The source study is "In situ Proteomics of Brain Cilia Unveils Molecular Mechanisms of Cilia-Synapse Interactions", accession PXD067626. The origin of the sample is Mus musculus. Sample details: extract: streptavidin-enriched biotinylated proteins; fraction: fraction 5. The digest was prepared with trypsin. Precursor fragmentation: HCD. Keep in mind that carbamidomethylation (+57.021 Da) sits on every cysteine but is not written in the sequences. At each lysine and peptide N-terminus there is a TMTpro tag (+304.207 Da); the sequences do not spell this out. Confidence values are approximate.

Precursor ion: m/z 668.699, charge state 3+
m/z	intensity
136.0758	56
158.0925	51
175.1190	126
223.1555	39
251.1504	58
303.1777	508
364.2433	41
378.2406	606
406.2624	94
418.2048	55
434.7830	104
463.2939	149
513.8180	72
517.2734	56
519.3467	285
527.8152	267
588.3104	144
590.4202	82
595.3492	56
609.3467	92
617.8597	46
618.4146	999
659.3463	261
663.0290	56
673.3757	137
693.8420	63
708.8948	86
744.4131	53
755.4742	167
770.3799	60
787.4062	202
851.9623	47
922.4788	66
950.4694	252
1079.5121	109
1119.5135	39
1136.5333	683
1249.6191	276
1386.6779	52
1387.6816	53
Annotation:
y1 +R 175.12
y3 +GA 303.18
y4 +D 418.20
y5 +V 517.27
y6 +A 588.31
y7 +A 659.35
y8 +Q 787.41
y9 +Y 950.47
y10 +E 1079.51
y11 +G 1136.53
y12 +L 1249.62
y13 +H 1386.68
y13++ 693.84
b1 +T 406.26
b2 +L 519.35
b3 +V 618.41
b4 +H 755.47
b4++ 378.24
b5++ +L 434.78
b6++ +G 463.29
b7++ +E 527.82
b8++ +Y 609.35
b9++ +Q 673.38
b10++ +A 708.89
b11++ +A 744.41
y1-NH3 158.09
y8-NH3 770.38
y11-NH3 1119.51
a3 590.42
prec-NH3+++ 663.03
internal HL-CO 223.16
internal HL 251.15
imm Y 136.08
y13 isotope 1387.68
Top candidate: TLVHLGEYQAAVDGAR
Confidence: 99%
Monoisotopic mass: 2003.0761 Da; Matched intensity: 95%; Backbone bonds with an ion: 14 of 15; Precursor neutral mass: 2003.075 Da; Order not shown by the fragments: G14-A15